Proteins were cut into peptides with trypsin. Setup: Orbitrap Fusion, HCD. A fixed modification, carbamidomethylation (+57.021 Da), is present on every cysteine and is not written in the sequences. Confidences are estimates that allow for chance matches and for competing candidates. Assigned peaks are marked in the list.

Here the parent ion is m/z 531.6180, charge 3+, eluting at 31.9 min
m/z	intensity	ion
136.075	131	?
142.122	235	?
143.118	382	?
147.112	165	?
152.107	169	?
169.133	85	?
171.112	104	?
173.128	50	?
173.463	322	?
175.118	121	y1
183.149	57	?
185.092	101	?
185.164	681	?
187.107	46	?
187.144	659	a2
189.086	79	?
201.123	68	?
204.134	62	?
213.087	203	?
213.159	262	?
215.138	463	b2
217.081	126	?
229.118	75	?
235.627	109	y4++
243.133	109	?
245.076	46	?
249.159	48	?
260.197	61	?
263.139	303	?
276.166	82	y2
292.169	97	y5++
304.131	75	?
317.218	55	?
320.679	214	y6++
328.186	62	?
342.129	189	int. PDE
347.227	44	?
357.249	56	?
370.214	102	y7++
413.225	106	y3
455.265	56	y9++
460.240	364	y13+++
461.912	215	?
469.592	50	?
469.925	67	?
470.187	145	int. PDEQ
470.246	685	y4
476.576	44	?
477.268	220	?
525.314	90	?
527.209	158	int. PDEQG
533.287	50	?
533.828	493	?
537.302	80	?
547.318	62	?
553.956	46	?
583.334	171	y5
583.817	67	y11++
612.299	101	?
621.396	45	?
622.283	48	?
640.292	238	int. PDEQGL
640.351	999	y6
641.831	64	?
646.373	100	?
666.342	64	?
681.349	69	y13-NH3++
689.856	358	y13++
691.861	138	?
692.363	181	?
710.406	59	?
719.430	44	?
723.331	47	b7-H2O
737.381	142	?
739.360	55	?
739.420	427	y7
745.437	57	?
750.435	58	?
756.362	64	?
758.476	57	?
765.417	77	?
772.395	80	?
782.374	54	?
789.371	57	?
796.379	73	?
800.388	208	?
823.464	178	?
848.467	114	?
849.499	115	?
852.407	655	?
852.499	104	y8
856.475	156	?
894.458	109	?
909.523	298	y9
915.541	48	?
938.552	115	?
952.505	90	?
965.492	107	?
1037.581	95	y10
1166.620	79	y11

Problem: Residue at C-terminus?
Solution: Arginine, written R.

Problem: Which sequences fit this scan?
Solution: LTPDEQGLVGIGHTR
Confidence: almost certain
Alternative assignments: none